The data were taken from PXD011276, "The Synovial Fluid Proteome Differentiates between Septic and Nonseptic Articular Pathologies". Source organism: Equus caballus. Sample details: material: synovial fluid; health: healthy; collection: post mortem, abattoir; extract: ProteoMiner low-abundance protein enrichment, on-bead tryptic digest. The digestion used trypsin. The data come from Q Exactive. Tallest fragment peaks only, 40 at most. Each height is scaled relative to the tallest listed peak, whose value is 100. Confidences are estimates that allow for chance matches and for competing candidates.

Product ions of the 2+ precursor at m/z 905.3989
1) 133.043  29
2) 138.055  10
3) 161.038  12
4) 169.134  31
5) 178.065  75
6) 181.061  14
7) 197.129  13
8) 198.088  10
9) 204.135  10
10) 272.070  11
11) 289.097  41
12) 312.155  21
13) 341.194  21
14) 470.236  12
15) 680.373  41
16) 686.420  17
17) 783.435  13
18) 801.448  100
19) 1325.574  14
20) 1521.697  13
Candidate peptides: {"C[+57.0215]QPVDC[+57.0215]GSPEPIEHGK": "90%"}
PTMs: carbamidomethylation on C1 and carbamidomethylation on C6
Molecular formula: C74H116N22O27S2
Mass error: +0.6 ppm
Intensity explained: 42%
Cleavages seen: 6 of 15
Protein match: Complement C1s subcomponent (C1S, A0A9L0SXE9)
Species: Equus caballus
Precursor neutral mass: 1808.783 Da
Stretches of unproven order: C1-Q2, P3-V4, D5-E10, P11-I12, G15-K16
Matched peaks:
1) 133.043  29 a1
2) 138.055  10 ?
3) 161.038  12 ?
4) 169.134  31 ?
5) 178.065  75 ?
6) 181.061  14 ?
7) 197.129  13 ?
8) 198.088  10 ?
9) 204.135  10 y2
10) 272.070  11 b2-NH3
11) 289.097  41 b2
12) 312.155  21 int PVD
13) 341.194  21 y3
14) 470.236  12 y4
15) 680.373  41 y6
16) 686.420  17 ?
17) 783.435  13 ?
18) 801.448  100 ?
19) 1325.574  14 y12
20) 1521.697  13 y14